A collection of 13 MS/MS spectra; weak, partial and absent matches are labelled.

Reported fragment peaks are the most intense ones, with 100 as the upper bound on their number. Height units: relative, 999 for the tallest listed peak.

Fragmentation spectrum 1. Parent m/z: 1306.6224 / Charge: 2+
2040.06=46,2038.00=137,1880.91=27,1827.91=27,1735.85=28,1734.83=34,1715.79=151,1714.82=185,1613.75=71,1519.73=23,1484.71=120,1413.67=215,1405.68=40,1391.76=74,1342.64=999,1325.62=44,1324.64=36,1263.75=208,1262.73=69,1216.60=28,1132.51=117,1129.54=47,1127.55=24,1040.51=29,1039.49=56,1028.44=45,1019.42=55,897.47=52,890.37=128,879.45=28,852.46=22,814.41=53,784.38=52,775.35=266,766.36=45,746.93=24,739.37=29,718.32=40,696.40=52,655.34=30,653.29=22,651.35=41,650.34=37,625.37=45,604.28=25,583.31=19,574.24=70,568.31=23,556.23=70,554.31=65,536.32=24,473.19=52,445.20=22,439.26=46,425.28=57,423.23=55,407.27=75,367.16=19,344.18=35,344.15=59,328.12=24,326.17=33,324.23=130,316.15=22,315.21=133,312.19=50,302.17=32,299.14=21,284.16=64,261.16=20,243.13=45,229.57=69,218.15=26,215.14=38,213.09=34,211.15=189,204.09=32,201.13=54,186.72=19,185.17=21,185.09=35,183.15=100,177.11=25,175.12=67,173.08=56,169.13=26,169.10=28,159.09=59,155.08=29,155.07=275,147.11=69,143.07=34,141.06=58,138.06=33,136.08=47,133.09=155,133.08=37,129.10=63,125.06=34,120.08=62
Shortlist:
1) DDIETPLLTEAAPILEDGNC(+57.02)EPAK isolated at M+1 (99%)
Annotated peaks: 129.10 (y1-H2O), 147.11 (y1), 169.10 (internal AP), 183.15 (internal PL-CO), 201.13 (y2-NH3), 211.15 (internal PL), 215.14 (internal LT), 218.15 (y2), 243.13 (internal IE), 312.19 (internal TPL), 315.21 (y3), 316.15 (a3), 324.23 (internal PLL), 326.17 (internal IET-H2O), 344.15 (b3), 344.18 (internal IET), 425.28 (internal TPLL), 445.20 (a4), 473.19 (b4), 556.23 (b5-H2O), 574.24 (b5), 604.28 (y5), 653.29 (b6-H2O), 718.32 (y6), 766.36 (b7-H2O), 775.35 (y7), 784.38 (b7), 879.45 (b8-H2O), 890.37 (y8), 897.47 (b8), 1019.42 (y9), 1127.55 (b10), 1132.51 (y10), 1324.64 (y12-H2O), 1325.62 (y12-NH3), 1342.64 (y12), 1413.67 (y13), 1484.71 (y14), 1613.75 (y15), 1714.82 (y16), 1827.91 (y17), 2038.00 (y19)

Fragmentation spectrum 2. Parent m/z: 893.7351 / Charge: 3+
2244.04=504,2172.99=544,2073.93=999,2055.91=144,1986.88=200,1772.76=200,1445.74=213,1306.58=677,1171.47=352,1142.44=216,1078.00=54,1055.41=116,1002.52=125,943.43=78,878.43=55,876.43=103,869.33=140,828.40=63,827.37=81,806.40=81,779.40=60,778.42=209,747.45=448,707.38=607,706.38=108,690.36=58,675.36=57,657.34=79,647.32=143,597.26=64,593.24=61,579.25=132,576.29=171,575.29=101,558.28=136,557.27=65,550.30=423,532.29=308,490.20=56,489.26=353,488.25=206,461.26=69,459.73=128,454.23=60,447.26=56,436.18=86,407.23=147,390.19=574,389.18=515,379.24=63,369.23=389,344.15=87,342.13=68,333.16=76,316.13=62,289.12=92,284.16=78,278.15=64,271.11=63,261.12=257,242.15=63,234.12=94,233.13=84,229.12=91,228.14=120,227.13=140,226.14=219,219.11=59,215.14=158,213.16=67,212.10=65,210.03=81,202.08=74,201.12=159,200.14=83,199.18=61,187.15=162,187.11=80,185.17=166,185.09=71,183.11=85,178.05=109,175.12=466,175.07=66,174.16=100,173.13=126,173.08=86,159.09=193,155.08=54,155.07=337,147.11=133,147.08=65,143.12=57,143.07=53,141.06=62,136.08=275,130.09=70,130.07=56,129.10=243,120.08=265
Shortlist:
1) SSNFAVSTLTSYDWSDRDDATQGR (99%)
Annotated peaks: 120.08 (immonium F), 136.08 (immonium Y), 147.08 (a2), 159.09 (immonium W), 175.07 (b2), 175.12 (y1), 261.12 (a3), 271.11 (b3-H2O), 289.12 (b3), 333.16 (internal NFA), 436.18 (b4), 459.73 (y8^2), 490.20 (b5-NH3), 532.29 (y5), 647.32 (y6), 943.43 (y16^2), 1078.00 (y19-H2O^2), 1306.58 (y11), 1772.76 (y15), 1986.88 (y17), 2055.91 (y18-H2O), 2073.93 (y18), 2172.99 (y19), 2244.04 (y20)

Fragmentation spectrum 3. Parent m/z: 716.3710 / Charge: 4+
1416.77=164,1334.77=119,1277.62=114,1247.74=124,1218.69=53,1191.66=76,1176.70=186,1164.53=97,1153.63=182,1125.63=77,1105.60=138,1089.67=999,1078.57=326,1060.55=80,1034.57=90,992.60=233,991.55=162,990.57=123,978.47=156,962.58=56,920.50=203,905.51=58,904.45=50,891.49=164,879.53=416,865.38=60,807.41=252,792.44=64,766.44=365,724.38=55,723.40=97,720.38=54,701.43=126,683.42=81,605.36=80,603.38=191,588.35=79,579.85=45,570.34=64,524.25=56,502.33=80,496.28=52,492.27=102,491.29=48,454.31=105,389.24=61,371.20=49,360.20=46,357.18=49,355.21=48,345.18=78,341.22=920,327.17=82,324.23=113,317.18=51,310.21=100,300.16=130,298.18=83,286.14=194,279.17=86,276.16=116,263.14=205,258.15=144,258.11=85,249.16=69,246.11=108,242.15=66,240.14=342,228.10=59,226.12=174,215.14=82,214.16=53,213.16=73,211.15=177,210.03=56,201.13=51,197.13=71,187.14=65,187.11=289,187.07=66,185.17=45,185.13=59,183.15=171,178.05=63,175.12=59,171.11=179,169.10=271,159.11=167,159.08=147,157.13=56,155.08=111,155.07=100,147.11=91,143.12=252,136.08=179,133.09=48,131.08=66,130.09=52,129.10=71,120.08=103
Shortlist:
1) LVQFLLMNPANDGGQWDM(+15.99)LVNIVEK isolated at M+2 (55%)
2) LVQFLLM(+15.99)NPANDGGQWDMLVNIVEK isolated at M+2 (15%)
The site of the modification is ambiguous.
Annotated peaks, taking the likeliest candidate: 120.08 (immonium F), 129.10 (y1-H2O), 130.09 (y1-NH3), 147.11 (y1), 185.17 (a2), 213.16 (b2), 258.15 (y2-H2O), 276.16 (y2), 341.22 (b3), 683.42 (y6-H2O), 701.43 (y6), 724.38 (y12^2)

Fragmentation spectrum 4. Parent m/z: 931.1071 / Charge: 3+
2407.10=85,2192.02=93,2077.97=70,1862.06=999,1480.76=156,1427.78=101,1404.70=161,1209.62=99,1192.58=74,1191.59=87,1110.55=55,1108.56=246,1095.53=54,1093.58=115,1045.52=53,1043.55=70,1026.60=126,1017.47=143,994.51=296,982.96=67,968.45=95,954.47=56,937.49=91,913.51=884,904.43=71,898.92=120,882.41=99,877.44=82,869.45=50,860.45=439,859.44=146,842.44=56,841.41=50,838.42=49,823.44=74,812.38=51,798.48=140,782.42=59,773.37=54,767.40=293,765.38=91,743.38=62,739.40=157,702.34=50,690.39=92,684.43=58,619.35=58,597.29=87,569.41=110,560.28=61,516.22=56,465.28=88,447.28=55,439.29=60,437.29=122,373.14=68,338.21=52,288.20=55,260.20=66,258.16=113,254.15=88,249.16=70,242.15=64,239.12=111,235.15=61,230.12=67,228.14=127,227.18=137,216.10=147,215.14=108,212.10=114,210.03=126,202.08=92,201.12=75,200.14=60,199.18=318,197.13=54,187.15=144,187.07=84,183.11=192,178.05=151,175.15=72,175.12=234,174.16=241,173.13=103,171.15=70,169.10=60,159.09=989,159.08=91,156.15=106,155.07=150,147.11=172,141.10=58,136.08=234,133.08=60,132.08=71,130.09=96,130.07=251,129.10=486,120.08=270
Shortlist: no peptide assigned

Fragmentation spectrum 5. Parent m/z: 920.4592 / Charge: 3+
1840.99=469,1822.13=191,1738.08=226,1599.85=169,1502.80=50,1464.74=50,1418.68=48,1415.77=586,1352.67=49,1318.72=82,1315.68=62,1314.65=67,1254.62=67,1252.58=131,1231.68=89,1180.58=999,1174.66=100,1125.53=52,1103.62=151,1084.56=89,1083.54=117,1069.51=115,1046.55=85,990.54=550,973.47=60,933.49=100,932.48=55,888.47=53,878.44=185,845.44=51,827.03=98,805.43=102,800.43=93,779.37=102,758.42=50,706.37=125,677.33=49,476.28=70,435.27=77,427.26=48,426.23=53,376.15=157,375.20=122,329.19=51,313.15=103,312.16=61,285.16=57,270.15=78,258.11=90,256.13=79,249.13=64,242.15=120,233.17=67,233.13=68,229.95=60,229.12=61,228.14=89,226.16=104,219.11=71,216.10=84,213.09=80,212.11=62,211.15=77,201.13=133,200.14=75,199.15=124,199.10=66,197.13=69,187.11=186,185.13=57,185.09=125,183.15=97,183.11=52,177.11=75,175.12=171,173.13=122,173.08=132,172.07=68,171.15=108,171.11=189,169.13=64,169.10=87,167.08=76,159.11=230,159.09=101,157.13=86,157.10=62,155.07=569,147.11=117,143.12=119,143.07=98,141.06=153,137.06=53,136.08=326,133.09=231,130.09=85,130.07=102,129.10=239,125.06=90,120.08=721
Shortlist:
1) LPKSPPY(+79.97)TAFLGNLPYDVTEESIK (65%)
2) LPKS(+79.97)PPYTAFLGNLPYDVTEESIK (20%)
The site of the modification is ambiguous.
Annotated peaks, taking the likeliest candidate: 120.08 (immonium F), 129.10 (y1-H2O), 130.09 (y1-NH3), 136.08 (immonium Y), 147.11 (y1), 183.15 (a2), 211.15 (b2), 285.16 (internal LGN), 376.15 (internal PYD), 476.28 (y4), 706.37 (y6), 805.43 (y7), 1069.51 (b19-NH3^2), 1083.54 (y9), 1180.58 (y10), 1314.65 (y23-H2O^2), 1352.67 (b12), 1464.74 (y13)

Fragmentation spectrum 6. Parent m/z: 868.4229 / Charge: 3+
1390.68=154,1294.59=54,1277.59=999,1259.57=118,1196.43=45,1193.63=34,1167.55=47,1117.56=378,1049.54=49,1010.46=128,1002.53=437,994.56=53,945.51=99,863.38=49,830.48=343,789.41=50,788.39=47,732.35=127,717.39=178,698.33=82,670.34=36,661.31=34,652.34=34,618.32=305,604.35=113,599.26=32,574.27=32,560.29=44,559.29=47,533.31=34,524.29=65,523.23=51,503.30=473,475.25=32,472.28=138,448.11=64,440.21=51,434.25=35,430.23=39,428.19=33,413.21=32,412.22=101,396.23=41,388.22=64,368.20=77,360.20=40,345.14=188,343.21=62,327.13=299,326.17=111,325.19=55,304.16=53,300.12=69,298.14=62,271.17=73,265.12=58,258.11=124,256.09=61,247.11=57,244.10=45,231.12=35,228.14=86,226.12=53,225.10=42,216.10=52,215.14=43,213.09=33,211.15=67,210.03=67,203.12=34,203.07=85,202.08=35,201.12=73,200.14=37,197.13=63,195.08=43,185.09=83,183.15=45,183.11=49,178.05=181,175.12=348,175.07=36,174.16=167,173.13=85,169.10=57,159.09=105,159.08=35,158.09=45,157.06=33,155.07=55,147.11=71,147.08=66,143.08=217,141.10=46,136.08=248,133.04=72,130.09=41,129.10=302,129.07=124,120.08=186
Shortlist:
1) HLM(+15.99)LLSRAADSIC(+57.02)DGDLVDSQIR isolated at M+2 (90%)
Annotated peaks: 133.04 (immonium C(cam)), 158.09 (y1-NH3), 175.12 (y1), 258.11 (internal AAD), 271.17 (y2-NH3), 345.14 (internal AADS), 434.25 (b7^2), 448.11 (internal C(+57.02)DGD), 503.30 (y4), 618.32 (y5), 717.39 (y6), 830.48 (y7), 945.51 (y8), 1002.53 (y9), 1117.56 (y10), 1193.63 (b11-H2O), 1259.57 (y11-H2O), 1277.59 (y11), 1390.68 (y12)

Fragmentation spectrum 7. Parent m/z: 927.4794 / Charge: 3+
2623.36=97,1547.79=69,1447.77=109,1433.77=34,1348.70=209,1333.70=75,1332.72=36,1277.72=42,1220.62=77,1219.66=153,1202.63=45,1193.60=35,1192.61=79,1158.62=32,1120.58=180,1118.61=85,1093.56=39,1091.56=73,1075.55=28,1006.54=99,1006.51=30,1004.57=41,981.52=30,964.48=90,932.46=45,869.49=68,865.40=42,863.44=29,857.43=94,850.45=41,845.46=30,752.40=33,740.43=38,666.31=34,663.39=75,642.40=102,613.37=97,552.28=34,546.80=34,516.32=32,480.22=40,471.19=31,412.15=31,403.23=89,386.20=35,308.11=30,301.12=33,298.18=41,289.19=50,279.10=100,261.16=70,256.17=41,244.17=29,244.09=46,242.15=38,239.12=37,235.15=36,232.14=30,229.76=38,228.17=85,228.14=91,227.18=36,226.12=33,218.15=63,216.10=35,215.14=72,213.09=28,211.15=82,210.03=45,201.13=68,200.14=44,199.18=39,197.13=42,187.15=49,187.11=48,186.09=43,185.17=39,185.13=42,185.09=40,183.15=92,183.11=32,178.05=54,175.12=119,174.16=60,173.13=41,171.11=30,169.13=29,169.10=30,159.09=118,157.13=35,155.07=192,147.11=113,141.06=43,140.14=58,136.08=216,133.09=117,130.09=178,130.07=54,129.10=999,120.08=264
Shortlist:
1) LTSKTSAVEMTQAVLNTQLSSENVTK (65%)
Annotated peaks: 129.10 (y1-H2O), 130.09 (y1-NH3), 147.11 (y1), 187.15 (a2), 197.13 (b2-H2O), 215.14 (b2), 752.40 (y14^2), 932.46 (y17^2), 1202.63 (y11-H2O), 1220.62 (y11), 1333.70 (y12), 1348.70 (b13), 1447.77 (b14)

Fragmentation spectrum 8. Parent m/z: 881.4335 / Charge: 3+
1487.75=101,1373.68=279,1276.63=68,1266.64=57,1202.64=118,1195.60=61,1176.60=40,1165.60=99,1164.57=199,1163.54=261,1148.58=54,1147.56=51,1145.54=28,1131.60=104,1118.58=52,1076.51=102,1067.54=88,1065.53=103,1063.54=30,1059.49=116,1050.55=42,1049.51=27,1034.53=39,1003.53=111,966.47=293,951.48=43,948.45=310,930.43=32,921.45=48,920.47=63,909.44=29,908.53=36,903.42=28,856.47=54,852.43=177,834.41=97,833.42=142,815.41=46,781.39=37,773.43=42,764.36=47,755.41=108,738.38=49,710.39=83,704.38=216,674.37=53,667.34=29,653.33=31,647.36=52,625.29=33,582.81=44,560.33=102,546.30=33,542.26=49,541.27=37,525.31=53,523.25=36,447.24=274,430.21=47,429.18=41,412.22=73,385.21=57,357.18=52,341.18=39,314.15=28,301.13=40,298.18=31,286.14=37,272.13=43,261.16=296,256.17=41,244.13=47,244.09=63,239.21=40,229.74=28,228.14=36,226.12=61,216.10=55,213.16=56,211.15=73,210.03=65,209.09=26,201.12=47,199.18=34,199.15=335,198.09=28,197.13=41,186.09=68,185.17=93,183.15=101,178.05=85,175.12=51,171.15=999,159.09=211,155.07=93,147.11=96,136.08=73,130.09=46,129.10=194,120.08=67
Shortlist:
1) VVGQQDLM(+57.02)INNPLSQDEGSLWNK (25%)
2) (+57.02)-VVGQQDLMINNPLSQDEGSLWNK (10%)
The site of the modification is ambiguous.
Annotated peaks, taking the likeliest candidate: 129.10 (y1-H2O), 130.09 (y1-NH3), 147.11 (y1), 159.09 (immonium W), 171.15 (a2), 183.15 (internal PL-CO), 186.09 (internal GQ), 198.09 (internal SQ-H2O), 199.15 (b2), 201.12 (internal LS), 211.15 (internal PL), 216.10 (internal SQ), 228.14 (internal IN), 244.09 (internal QD), 244.13 (y2-NH3), 256.17 (b3), 261.16 (y2), 298.18 (internal PLS), 301.13 (internal WN), 314.15 (internal GQQ), 357.18 (internal QDL), 412.22 (internal NPLS), 429.18 (internal GQQD), 430.21 (y3-NH3), 447.24 (y3), 541.27 (internal PLSQD), 560.33 (y4), 647.36 (y5), 704.38 (y6), 815.41 (y7-H2O), 833.42 (y7), 930.43 (y8-H2O), 948.45 (y8), 1059.49 (y9-NH3), 1076.51 (y9), 1145.54 (y10-H2O), 1163.54 (y10), 1276.63 (y11), 1373.68 (y12)

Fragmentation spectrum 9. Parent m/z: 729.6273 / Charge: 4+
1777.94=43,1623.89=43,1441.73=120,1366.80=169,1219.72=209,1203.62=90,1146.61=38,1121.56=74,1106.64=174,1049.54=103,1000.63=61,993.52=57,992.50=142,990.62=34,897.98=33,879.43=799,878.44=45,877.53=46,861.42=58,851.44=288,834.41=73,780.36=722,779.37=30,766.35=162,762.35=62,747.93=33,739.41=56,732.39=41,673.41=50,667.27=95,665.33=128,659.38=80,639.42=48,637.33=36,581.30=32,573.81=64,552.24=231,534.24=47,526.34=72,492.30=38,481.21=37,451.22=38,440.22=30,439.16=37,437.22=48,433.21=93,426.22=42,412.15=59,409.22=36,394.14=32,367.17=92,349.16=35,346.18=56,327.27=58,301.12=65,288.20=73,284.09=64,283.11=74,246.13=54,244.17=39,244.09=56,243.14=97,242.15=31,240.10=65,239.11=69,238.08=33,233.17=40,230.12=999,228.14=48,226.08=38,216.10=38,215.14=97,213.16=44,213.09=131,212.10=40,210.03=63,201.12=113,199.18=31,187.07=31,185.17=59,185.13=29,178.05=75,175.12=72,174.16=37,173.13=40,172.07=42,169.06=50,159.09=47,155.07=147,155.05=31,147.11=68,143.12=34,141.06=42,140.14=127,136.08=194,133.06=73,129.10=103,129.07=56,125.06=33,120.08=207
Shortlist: unknown

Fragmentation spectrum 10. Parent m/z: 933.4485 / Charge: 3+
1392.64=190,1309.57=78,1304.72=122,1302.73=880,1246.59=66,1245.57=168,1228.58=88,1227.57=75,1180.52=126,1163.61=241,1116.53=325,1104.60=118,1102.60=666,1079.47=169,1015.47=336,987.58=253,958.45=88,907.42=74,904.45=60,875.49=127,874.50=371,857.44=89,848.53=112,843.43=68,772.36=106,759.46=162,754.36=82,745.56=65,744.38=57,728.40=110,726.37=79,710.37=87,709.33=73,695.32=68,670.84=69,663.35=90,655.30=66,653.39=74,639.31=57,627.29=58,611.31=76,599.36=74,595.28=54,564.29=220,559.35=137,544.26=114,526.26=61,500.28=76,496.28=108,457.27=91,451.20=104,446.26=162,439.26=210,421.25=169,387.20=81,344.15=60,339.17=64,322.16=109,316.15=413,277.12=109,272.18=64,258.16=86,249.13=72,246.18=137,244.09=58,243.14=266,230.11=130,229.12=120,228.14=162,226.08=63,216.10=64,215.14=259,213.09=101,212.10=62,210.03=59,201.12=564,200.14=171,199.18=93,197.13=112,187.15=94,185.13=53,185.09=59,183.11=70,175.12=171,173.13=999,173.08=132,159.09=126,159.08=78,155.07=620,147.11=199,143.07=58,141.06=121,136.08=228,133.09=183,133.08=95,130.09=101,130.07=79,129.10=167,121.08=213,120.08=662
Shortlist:
1) ELLTLTQGEENLFETGDDEVIEM(+15.99)R isolated at M+1 (85%)
2) ELLTLTQGEEN(+0.98)LFETGDDEVIEM(+15.99)R (5%)
Either deamidation, or the instrument picked a heavier isotope.
Annotated peaks, taking the likeliest candidate: 120.08 (immonium F), 175.12 (y1), 215.14 (a2), 243.14 (b2), 258.16 (y2-CH4SO), 322.16 (y2), 387.20 (y3-CH4SO), 439.26 (b4-H2O), 451.20 (y3), 457.27 (b4), 500.28 (y4-CH4SO), 564.29 (y4), 653.39 (b6-H2O), 655.30 (y11^2), 663.35 (y5), 728.40 (y6-CH4SO), 843.43 (y7-CH4SO), 907.42 (y7), 958.45 (y8-CH4SO), 1015.47 (y9-CH4SO), 1079.47 (y9), 1116.53 (y10-CH4SO), 1180.52 (y10), 1245.57 (y11-CH4SO), 1309.57 (y11), 1392.64 (y12-CH4SO)

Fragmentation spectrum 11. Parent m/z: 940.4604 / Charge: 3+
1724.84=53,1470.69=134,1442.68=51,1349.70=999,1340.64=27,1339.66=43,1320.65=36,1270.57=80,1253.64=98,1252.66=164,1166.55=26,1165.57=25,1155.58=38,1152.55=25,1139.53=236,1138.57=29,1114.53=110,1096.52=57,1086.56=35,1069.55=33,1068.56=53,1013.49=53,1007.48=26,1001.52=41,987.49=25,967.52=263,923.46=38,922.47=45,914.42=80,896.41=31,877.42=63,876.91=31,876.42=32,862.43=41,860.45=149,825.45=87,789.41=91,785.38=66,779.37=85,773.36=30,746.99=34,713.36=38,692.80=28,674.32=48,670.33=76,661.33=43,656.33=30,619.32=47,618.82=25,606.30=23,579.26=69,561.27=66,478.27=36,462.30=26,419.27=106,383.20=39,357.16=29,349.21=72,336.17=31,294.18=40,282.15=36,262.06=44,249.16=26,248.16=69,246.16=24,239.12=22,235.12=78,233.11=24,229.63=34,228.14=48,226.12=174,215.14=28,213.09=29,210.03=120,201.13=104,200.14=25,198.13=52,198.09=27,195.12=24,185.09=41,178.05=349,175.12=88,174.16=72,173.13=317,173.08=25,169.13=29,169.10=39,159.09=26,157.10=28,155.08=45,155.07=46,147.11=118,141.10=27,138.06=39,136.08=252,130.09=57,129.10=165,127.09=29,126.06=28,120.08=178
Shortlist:
1) SIGPAESHPHTPQMPPSTPSSSFLTTK (99%)
Annotated peaks: 120.08 (immonium F), 127.09 (internal GP-CO), 129.10 (y1-H2O), 130.09 (y1-NH3), 141.10 (internal PA-CO), 147.11 (y1), 155.08 (internal GP), 157.10 (internal PS-CO), 169.10 (internal PA), 173.13 (a2), 185.09 (internal PS), 195.12 (internal PP), 198.13 (internal PQ-CO), 201.13 (b2), 215.14 (internal LT), 226.12 (internal PQ), 235.12 (internal HP), 239.12 (internal HT), 248.16 (y2), 282.15 (internal PPS), 336.17 (internal PHT), 349.21 (y3), 383.20 (internal PPST), 462.30 (y4), 606.30 (b12^2), 661.33 (b13-H2O^2), 670.33 (b13^2), 779.37 (b8), 876.42 (b9), 967.52 (y9), 1013.49 (b10), 1068.56 (y10), 1096.52 (b11-H2O), 1114.53 (b11), 1138.57 (y11-NH3), 1155.58 (y11), 1252.66 (y12), 1339.66 (b13), 1349.70 (y13), 1470.69 (b14)

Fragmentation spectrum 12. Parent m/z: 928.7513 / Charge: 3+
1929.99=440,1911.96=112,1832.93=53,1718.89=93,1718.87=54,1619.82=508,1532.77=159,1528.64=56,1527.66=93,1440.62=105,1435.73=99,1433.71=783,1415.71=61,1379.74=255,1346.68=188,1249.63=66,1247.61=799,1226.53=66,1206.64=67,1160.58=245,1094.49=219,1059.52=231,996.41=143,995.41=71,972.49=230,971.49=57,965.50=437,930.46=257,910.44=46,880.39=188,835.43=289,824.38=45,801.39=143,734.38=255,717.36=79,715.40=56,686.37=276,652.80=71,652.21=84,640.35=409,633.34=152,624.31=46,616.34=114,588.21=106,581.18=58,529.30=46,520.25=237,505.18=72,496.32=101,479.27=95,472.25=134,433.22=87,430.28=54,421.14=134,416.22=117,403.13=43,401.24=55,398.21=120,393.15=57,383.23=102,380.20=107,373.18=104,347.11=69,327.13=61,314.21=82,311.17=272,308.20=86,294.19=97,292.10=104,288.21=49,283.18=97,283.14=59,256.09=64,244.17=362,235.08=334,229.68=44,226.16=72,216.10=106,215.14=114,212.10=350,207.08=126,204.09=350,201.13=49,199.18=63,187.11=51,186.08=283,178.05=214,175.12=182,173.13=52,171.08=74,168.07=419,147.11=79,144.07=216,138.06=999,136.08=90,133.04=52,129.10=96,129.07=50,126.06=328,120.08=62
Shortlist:
1) M(+15.99)SDNDDIEVESDADKRAHHNALER isolated at M+1 (45%)
Annotated peaks: 171.08 (b2-CH4SO), 175.12 (y1), 207.08 (a2), 235.08 (b2), 616.34 (y10^2), 801.39 (y14-H2O^2), 930.46 (y8-NH3), 1346.68 (y11), 1532.77 (y13), 1619.82 (y14)

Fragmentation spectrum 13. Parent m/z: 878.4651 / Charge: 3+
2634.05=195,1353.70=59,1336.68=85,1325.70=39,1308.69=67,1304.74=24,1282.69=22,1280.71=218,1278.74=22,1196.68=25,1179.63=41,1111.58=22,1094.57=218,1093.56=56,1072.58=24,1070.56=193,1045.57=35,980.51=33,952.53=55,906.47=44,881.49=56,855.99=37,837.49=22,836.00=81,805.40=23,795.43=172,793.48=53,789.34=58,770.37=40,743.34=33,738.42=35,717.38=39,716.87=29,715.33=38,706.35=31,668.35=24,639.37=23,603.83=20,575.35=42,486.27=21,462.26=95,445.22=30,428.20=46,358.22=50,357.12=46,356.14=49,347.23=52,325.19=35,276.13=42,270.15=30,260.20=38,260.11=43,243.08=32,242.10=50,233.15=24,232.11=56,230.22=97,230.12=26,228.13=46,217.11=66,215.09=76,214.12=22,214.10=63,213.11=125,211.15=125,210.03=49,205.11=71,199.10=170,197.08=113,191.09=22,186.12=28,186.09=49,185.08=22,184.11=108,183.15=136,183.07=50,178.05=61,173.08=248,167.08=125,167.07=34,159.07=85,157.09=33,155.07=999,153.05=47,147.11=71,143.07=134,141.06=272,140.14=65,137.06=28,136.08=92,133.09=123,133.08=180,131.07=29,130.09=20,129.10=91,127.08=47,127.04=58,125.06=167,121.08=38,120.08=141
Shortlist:
1) QMNVGTRPINLEPIFQGYIDSLK (99%)
Annotated peaks: 120.08 (immonium F), 129.10 (y1-H2O), 130.09 (y1-NH3), 136.08 (immonium Y), 147.11 (y1), 232.11 (a2), 242.10 (b2-H2O), 243.08 (b2-NH3), 260.11 (b2), 260.20 (y2), 325.19 (internal PIN), 347.23 (y3), 356.14 (b3-H2O), 357.12 (b3-NH3), 358.22 (internal PIF), 462.26 (y4), 575.35 (y5), 603.83 (b11-H2O^2), 668.35 (b12-H2O^2), 716.87 (b13-H2O^2), 717.38 (b13-NH3^2), 738.42 (y6), 770.37 (b7-NH3), 795.43 (y7), 906.47 (y8-NH3), 980.51 (b9-NH3), 1070.56 (y9), 1072.58 (y19-NH3^2), 1093.56 (b10-H2O), 1094.57 (b10-NH3), 1111.58 (b10), 1280.71 (y11), 1325.70 (a12), 1336.68 (b12-NH3), 1353.70 (b12)

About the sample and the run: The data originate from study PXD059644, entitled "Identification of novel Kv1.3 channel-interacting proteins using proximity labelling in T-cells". The sample originates from Homo sapiens. The digesting enzyme was trypsin. Data acquired on Q Exactive. Charge deconvolution was applied to those fragments whose charge was readable.